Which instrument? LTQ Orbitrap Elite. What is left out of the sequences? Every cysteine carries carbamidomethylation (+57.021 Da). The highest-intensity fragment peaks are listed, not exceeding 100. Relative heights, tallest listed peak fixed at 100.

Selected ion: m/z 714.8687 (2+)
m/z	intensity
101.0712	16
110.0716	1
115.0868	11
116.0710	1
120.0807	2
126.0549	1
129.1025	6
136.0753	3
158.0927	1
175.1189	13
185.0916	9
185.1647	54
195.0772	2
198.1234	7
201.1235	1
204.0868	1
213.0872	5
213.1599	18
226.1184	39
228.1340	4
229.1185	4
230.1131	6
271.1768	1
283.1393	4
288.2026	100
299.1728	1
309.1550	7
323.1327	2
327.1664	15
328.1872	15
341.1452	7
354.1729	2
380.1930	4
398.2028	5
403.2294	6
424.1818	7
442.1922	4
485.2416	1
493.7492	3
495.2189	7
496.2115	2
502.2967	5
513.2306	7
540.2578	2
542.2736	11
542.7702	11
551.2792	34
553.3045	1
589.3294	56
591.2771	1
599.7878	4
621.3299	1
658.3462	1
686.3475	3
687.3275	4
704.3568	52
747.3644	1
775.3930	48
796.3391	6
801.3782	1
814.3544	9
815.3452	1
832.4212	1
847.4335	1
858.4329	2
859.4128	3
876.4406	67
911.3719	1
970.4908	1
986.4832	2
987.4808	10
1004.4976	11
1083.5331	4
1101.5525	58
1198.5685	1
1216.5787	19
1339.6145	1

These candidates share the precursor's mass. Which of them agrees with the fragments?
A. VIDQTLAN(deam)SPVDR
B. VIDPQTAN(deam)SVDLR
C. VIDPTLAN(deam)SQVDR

VIDPQTAN(deam)SVDLR, labeled B. The b and y ion matches total 7 for A, 14 for B and 7 for C.

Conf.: 99%
Interpreted peaks: 101.0712 Imm-Q | 158.0927 y1-NH3 | 175.1189 y1 | 185.0916 int DP-CO | 185.1647 a2 | 198.1234 int PQ-CO | 201.1235 int ID-CO | 213.0872 int DP | 213.1599 b2 | 226.1184 int PQ | 229.1185 int ID | 230.1131 int QT | 271.1768 y2-NH3 | 288.2026 y2 | 309.1550 int PQT-H2O | 327.1664 int PQT | 328.1872 b3 | 341.1452 int DPQ | 398.2028 int PQTA | 403.2294 y3 | 442.1922 int DPQT | 493.7492 y9-H2O^2 | 502.2967 y4 | 513.2306 int PQTAN(deam) | 542.2736 y10-H2O^2 | 542.7702 y10-NH3^2 | 551.2792 y10^2 | 589.3294 y5 | 599.7878 y11-H2O^2 | 686.3475 y6-H2O | 687.3275 y6-NH3 | 704.3568 y6 | 775.3930 y7 | 858.4329 y8-H2O | 859.4128 y8-NH3 | 876.4406 y8 | 986.4832 y9-H2O | 987.4808 y9-NH3 | 1004.4976 y9 | 1083.5331 y10-H2O | 1101.5525 y10 | 1198.5685 y11-H2O | 1216.5787 y11